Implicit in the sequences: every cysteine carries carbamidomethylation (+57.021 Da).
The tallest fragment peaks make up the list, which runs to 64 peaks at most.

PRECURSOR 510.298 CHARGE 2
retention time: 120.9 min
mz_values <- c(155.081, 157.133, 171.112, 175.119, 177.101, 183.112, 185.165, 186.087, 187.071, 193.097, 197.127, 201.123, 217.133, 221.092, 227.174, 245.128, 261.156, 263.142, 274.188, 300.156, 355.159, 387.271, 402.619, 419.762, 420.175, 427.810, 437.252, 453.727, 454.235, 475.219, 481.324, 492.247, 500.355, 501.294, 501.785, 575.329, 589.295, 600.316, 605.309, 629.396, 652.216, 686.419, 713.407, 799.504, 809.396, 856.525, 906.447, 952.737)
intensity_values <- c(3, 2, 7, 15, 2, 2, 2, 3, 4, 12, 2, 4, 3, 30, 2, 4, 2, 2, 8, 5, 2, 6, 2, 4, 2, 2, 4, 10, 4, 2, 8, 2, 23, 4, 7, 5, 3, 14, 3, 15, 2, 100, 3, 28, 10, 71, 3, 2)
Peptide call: YGLGELLVR
ID confidence: 99%
Formula: C47H78N12O13; Bond coverage: 8 of 8; Protein: Phosphoenolpyruvate synthase (ppsA, O67899); Taxon: Aquifex aeolicus; Observed mass: 1018.581 Da
Marked peaks: 171.112 = GL internal; 175.119 = y1; 187.071 = GE internal; 193.097 = a2; 221.092 = b2; 227.174 = LL internal; 274.188 = y2; 300.156 = LGE internal; 387.271 = y3; 419.762 = y8-H2O²⁺; 500.355 = y4; 501.294 = prec-H2O²⁺; 501.785 = prec-NH3²⁺; 629.396 = y5; 686.419 = y6; 799.504 = y7; 856.525 = y8

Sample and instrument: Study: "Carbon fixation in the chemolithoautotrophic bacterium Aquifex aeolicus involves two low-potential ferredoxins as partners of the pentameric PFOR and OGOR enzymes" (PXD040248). Taxon: Aquifex aeolicus. Recorded for this sample: strain: VF5; material: cells; medium: SME mineral medium with thiosulfate under H2/CO2; time: late exponential phase; extract: total protein extract (5% SDS), S-Trap digestion. The peptides come from proteins digested with trypsin. The spectra come from Q Exactive, and fragmentation was by HCD.